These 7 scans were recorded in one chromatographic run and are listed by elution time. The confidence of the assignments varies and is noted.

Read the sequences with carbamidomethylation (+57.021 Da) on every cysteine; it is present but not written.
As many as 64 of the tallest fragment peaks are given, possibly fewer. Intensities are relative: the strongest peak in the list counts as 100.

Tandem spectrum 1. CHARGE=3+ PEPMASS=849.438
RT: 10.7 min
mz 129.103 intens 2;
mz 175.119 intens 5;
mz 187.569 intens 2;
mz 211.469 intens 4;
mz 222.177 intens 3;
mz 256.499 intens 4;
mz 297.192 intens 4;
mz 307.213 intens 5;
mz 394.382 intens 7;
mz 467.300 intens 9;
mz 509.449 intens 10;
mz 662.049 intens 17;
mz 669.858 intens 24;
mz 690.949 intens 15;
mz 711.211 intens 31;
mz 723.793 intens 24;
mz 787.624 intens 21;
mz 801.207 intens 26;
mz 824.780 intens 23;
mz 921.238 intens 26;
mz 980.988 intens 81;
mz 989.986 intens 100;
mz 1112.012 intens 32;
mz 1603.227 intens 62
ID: KPVAATPAGENGDESAPTTARPPRR
Match confidence: 60%
Peak labels: 175.12: y1 | 669.86: y12²⁺ | 989.99: y19²⁺ | 467.30: b5 | 980.99: y19-H2O²⁺ | 307.21: b3-H2O

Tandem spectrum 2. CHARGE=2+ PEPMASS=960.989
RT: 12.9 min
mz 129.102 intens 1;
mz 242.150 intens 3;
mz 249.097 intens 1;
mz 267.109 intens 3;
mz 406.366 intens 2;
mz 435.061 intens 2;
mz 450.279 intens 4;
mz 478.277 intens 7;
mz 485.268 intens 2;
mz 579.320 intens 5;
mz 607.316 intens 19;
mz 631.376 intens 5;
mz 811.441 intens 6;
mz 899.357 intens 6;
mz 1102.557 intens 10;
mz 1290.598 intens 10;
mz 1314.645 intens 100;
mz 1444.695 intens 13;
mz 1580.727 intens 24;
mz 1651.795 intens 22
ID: AGLVHEPDNDELKEGVAK
Match confidence: 90%
Bonds covered: 6 of 17
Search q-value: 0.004
Source protein: STI1 domain-containing protein (PPAR00522_LOCUS22116, A0A7S0VN33)
Peak labels: 631.38: y6 | 1102.56: y10 | 1314.65: y12 | 1580.73: y14 | 242.15: b3 | 478.28: b5 | 607.32: b6 | 1290.60: b12 | 129.10: y1-H2O | 485.27: y5-H2O | 450.28: a5 | 579.32: a6 | 249.10: int(HE-H2O) | 267.11: int(HE)

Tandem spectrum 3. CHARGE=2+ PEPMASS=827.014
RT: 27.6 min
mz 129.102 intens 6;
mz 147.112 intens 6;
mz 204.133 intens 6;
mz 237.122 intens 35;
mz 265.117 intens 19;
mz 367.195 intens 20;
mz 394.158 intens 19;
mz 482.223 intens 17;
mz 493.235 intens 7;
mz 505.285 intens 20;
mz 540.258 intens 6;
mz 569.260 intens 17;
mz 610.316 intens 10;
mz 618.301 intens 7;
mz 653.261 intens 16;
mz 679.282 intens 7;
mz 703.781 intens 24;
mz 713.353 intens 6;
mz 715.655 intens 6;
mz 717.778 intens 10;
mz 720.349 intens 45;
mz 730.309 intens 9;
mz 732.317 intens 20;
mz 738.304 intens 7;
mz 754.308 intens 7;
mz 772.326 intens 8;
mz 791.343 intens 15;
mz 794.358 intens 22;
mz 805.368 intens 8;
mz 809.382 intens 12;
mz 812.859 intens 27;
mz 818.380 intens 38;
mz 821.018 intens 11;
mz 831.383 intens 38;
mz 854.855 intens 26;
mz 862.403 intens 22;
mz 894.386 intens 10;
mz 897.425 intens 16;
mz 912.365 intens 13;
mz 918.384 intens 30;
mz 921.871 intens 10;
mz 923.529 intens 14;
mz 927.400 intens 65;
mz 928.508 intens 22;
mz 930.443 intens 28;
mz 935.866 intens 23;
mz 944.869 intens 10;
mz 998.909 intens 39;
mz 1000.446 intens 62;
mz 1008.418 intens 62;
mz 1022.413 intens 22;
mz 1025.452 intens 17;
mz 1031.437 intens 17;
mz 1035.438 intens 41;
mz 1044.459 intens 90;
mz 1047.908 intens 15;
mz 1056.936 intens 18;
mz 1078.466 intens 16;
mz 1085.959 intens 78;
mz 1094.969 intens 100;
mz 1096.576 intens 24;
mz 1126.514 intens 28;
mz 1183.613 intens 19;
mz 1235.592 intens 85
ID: no peptide assigned

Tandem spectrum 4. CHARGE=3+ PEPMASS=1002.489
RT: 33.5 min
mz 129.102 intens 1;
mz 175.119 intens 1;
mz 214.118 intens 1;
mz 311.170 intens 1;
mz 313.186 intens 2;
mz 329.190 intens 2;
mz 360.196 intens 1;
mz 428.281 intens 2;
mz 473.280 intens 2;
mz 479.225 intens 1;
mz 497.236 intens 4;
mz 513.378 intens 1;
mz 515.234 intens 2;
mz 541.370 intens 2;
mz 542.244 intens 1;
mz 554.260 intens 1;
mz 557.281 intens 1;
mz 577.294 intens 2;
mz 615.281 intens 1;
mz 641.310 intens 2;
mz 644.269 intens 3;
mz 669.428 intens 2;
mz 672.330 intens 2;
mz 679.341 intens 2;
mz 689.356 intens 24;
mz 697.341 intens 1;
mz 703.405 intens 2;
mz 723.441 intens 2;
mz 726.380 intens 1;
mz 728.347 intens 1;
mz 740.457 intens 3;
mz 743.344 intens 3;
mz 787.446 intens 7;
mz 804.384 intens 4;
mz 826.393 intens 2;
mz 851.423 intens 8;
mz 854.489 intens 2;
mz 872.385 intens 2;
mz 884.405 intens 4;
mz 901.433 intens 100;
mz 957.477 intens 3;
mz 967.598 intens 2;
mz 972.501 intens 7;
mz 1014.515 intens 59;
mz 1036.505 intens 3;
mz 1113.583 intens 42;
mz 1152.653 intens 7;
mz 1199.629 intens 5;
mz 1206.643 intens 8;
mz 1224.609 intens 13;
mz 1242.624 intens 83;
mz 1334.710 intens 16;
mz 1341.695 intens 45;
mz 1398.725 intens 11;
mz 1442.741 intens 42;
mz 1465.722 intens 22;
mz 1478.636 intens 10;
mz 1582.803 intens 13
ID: unassigned

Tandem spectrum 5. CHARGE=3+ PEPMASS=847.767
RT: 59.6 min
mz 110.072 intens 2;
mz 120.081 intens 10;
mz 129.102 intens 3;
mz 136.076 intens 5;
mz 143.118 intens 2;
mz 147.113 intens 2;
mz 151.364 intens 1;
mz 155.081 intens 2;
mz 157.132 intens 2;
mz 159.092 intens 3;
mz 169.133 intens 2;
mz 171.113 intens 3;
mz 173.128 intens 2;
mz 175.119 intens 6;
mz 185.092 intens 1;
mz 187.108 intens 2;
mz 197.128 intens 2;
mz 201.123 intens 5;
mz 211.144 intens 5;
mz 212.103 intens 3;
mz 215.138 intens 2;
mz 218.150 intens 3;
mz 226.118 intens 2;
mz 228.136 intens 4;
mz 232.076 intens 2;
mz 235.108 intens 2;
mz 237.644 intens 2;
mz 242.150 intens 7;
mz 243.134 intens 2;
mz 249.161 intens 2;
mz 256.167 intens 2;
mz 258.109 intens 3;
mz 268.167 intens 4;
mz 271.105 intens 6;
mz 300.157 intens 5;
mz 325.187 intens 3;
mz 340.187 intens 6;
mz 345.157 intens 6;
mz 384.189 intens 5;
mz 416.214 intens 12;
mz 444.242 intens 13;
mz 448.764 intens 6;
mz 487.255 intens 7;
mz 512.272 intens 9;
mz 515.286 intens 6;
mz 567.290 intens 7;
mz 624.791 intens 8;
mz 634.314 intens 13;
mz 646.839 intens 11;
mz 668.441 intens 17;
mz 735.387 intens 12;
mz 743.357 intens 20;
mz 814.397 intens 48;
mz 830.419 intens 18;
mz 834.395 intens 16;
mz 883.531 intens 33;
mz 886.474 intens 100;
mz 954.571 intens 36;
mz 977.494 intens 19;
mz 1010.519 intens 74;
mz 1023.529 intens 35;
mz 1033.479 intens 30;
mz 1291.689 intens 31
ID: EGLLAPLEFFPTTDPVANNAPEAK
Match confidence: 90%
Bonds covered: 8 of 23
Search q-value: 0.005
Source protein: AAA+ ATPase domain-containing protein (PPAR00522_LOCUS18300, A0A7S0VCJ1)
Peak labels: 147.11: y1 | 218.15: y2 | 444.24: y4 | 515.29: y5 | 743.36: y7 | 814.40: y8 | 1010.52: y10 | 300.16: b3 | 129.10: y1-H2O | 201.12: y2-NH3 | 268.17: int(PVA) | 340.19: int(PLE) | 487.26: int(PLEF) | 567.29: int(PVANNA) | 120.08: immonium F

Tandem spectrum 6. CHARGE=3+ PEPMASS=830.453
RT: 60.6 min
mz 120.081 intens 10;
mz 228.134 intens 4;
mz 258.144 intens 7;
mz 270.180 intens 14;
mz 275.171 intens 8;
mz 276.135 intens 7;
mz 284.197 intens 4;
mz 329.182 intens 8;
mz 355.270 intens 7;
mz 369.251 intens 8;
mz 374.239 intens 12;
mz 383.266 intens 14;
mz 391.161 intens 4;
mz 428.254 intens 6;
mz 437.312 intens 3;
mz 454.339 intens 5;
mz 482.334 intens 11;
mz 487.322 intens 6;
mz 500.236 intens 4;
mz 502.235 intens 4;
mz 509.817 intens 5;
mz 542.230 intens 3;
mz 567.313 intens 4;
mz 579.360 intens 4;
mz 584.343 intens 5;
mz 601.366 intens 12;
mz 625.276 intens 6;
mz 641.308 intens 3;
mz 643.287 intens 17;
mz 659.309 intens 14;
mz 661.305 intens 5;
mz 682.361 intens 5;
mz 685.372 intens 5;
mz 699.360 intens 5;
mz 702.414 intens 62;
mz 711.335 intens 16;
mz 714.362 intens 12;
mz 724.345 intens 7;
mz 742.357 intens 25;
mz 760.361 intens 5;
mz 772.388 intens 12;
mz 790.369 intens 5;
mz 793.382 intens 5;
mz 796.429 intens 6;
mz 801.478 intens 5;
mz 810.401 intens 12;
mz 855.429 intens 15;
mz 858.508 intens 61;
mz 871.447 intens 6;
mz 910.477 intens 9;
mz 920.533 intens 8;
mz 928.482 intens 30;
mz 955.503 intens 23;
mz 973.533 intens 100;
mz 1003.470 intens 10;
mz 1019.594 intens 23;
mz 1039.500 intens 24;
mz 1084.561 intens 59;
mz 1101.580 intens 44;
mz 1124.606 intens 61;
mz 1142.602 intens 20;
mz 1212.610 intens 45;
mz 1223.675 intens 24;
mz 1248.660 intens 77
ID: VGILVGSGMGGLTVFQDGVTNLVQK
Match confidence: 99%
Bonds covered: 15 of 24
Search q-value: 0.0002
Source protein: 3-oxoacyl-[acyl-carrier-protein] synthase (PPAR00522_LOCUS16765, A0A7S0V9B0)
Peak labels: 275.17: y2 | 374.24: y3 | 487.32: y4 | 601.37: y5 | 702.41: y6 | 801.48: y7 | 858.51: y8 | 973.53: y9 | 1101.58: y10 | 1248.66: y11 | 270.18: b3 | 383.27: b4 | 482.33: b5 | 928.48: b11 | 1142.60: b13 | 258.14: y2-NH3 | 584.34: y5-NH3 | 955.50: y9-H2O | 1084.56: y10-NH3 | 796.43: b9-H2O | 910.48: b11-H2O | 1124.61: b13-H2O | 1223.68: b14-H2O | 355.27: a4 | 454.34: a5 | 228.13: int(NL) | 276.14: int(FQ) | 284.20: int(GIL) | 329.18: int(TNL) | 391.16: int(FQD) | 120.08: immonium F

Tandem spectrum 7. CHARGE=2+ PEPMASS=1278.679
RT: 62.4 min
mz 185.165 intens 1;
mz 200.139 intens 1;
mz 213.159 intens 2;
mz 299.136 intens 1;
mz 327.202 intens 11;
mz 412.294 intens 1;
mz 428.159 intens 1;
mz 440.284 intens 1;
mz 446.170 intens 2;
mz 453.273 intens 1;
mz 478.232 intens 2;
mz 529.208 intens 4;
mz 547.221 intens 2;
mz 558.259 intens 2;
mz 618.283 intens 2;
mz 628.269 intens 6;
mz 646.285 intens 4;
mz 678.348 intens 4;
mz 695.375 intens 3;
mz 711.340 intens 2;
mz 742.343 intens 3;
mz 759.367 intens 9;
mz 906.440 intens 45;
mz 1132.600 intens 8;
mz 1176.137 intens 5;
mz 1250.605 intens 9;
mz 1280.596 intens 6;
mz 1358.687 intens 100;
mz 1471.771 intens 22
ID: VINIPNSM[+15.9949]TVLPELLPMSIEMAK
Match confidence: 90%
Bonds covered: 8 of 22
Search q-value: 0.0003
Source protein: RmlD-like substrate binding domain-containing protein (PPAR00522_LOCUS10480, A0A7S0YFU6)
Peak labels: 478.23: y4 | 678.35: y6 | 906.44: y8 | 1132.60: y10 | 1471.77: y13 | 213.16: b2 | 327.20: b3 | 440.28: b4 | 200.14: y2-H2O | 185.17: a2 | 412.29: a4 | 299.14: int(PNS) | 446.17: int(PNSM[+15.9949]) | 453.27: int(LPEL) | 547.22: int(PNSM[+15.9949]T) | 558.26: int(PMSIE) | 646.29: int(PNSM[+15.9949]TV)

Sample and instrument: The analysed material came from Polytomella sp. SAG 198.80. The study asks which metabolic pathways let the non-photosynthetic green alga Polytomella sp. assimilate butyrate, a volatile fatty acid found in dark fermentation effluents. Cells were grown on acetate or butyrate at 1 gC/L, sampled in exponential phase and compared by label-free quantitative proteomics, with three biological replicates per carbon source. Digest: trypsin. Spectra were acquired on Q Exactive HF.